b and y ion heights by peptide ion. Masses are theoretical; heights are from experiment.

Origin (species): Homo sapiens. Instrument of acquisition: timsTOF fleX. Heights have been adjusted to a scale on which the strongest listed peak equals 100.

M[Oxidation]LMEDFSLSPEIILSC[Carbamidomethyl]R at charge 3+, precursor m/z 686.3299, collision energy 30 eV
422.182	66	y3
494.268	100	y8++
521.210	47	b4
535.266	67	y4
636.237	38	b5
648.350	60	y5
761.434	48	y6
783.305	77	b6
870.337	52	b7
890.476	23	y7
983.421	53	b8
987.529	10	y8
1074.561	40	y9

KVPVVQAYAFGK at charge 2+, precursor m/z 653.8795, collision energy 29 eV
351.203	81	y3
422.240	74	y4
523.360	77	b5
585.303	41	y5
651.419	57	b6
722.456	46	b7
784.399	50	y7
883.467	84	y8
982.536	42	y9
1079.588	100	y10
1103.625	41	b10
1178.657	39	y11

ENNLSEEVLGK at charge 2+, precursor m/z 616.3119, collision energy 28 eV
244.093	80	b2
471.220	42	b4
545.329	60	y5
558.252	53	b5
674.372	100	y6
687.294	47	b6
761.404	63	y7
874.488	42	y8
988.531	38	y9

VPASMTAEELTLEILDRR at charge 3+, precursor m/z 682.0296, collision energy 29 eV
355.198	35	b4
486.238	57	b5
779.925	85	y13++
888.962	100	y15++
924.480	93	y16++
973.007	66	y17++

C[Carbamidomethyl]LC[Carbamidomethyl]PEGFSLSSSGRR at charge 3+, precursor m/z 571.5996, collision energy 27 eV
274.122	16	b2
434.153	21	b3
498.765	17	y9++
527.275	11	y10++
562.306	10	y5
591.797	14	y11++
640.323	100	y12++
720.338	88	y13++
776.880	14	y14++
849.454	6	y8
864.338	10	b7
1064.454	10	b9

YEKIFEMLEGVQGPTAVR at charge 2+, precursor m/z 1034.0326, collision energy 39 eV
543.325	32	y5
600.346	57	y6
728.405	100	y7
827.473	62	y8
884.495	31	y9
1183.570	12	b9
1240.592	40	b10
1524.740	50	b13

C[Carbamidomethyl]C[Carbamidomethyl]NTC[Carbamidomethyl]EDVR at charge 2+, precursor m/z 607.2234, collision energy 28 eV
274.187	94	y2
321.069	44	b2
435.112	100	b3
518.257	55	y4
536.159	23	b4
678.288	57	y5
779.335	43	y6
893.378	73	y7
940.259	11	b7
1053.409	56	y8